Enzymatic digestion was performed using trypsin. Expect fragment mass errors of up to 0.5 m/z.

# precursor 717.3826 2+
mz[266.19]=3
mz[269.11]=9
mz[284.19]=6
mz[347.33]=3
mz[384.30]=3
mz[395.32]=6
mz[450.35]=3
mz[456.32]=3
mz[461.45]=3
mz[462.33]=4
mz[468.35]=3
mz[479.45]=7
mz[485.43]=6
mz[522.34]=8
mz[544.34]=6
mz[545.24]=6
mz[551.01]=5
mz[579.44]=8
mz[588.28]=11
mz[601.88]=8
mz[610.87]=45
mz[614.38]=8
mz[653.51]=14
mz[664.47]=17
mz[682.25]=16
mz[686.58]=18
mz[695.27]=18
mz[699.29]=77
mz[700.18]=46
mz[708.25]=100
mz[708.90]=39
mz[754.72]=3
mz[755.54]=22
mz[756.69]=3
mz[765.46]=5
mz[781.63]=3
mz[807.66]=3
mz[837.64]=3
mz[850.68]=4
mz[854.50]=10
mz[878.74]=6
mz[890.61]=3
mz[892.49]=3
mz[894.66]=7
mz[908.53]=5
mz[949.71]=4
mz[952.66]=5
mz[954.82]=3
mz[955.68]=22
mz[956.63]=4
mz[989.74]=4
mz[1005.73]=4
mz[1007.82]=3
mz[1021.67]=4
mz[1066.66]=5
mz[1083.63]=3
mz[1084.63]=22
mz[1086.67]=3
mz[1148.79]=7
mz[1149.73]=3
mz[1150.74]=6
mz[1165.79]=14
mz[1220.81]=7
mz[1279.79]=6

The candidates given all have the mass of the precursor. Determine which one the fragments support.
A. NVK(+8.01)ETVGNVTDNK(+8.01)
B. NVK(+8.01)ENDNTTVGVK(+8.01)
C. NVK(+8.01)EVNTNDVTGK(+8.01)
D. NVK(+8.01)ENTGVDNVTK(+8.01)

Option A.

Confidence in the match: 99%
Identified fragments:
ion	m/z
p-H2O^2	708.25
y11^2	610.87
y10	1084.63
y7	755.54
y9	955.68
b11	1165.79
y8	854.50
b11-NH3	1148.79
y11	1220.81
b4	479.45
y4	485.43
b12	1279.79
y10-H2O	1066.66
b8	850.68
y9 M+1	956.63
b9	949.71
b4-NH3	462.33
b4-H2O	461.45
y4-NH3	468.35
y8-NH3	837.64
y7 M+1	756.69
b11-NH3 M+1	1149.73
y3	384.30